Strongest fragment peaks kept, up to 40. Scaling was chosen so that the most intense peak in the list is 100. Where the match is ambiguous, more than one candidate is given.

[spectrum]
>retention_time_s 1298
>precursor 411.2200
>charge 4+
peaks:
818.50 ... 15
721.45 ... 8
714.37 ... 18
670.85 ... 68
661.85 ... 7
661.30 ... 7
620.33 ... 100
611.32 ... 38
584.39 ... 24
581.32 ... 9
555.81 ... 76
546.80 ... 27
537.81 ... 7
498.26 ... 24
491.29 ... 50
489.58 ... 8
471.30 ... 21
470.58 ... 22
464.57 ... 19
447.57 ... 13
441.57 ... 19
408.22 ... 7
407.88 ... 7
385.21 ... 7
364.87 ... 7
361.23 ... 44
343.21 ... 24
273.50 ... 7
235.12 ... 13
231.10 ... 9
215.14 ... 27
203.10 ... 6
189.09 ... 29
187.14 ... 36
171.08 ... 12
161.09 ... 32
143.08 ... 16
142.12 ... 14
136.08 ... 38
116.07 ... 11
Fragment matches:
343.21 → y3 +PAR
471.30 → y4 +K
584.39 → y5 +L
721.45 → y6 +H
361.23 → y6++
818.50 → y7 +P
273.50 → y7+++
491.29 → y8++ +Y
555.81 → y9++ +E
620.33 → y10++ +E
670.85 → y11++ +T
447.57 → y11+++
714.37 → y12++ +S
215.14 → b2 +IT
661.30 → b6
546.80 → y9-H2O++
611.32 → y10-H2O++
661.85 → y11-H2O++
385.21 → b4-H2O
187.14 → a2
161.09 → internal TS-CO
171.08 → internal TS-H2O
189.09 → internal TS
203.10 → internal TE-CO
231.10 → internal TE
235.12 → internal PH
136.08 → imm Y
ID: ITSTEEYPHLKPAR
Conf.: near certain, 99%
Also possible: none close
Elemental formula: C73H116N20O23
Calculated mass: 1640.8522 Da
Intensity explained: 82%
Bond coverage: 10 of 13
Measured neutral mass: 1640.851 Da

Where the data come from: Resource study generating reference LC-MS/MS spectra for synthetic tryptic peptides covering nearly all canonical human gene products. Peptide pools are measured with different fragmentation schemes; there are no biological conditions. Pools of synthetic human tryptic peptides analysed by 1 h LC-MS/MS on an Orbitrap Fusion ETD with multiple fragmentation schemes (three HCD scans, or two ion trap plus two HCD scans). Conditions of this sample: run type: standard. Fragment ions were generated by HCD. Source: synthetic peptides.